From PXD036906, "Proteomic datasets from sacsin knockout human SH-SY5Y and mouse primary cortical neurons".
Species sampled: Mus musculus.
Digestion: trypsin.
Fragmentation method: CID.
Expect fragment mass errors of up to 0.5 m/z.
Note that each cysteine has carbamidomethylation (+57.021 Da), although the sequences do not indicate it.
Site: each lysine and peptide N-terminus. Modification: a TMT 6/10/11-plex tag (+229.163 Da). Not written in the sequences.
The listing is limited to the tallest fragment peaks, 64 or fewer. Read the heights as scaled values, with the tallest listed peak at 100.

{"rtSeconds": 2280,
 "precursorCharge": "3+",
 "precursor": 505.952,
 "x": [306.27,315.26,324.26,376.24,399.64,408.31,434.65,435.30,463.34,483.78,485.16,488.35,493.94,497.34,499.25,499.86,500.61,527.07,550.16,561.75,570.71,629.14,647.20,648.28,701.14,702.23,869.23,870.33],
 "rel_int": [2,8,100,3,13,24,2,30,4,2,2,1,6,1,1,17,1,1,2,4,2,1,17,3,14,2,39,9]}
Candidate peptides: {"PSSAEPAPSSK": "99%"}
Cleavages seen: 5 of 10; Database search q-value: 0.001; Protein match: Brain acid soluble protein 1 (Basp1, Q91XV3); Location: 171-181; Organism: Mus musculus; Order not shown by the fragments: P1-E5, P6-A7
Ion assignments:
| m/z | ion |
|---|---|
| 324.26 | y4^2 |
| 376.24 | y1 |
| 408.31 | y6^2 |
| 435.30 | b7^2 |
| 463.34 | y2 |
| 550.16 | y3 |
| 561.75 | b10-H2O^2 |
| 570.71 | b10^2 |
| 647.20 | y4 |
| 648.28 | y4+i |
| 701.14 | b5 |
| 702.23 | b5+i |
| 869.23 | b7 |
| 870.33 | b7+i |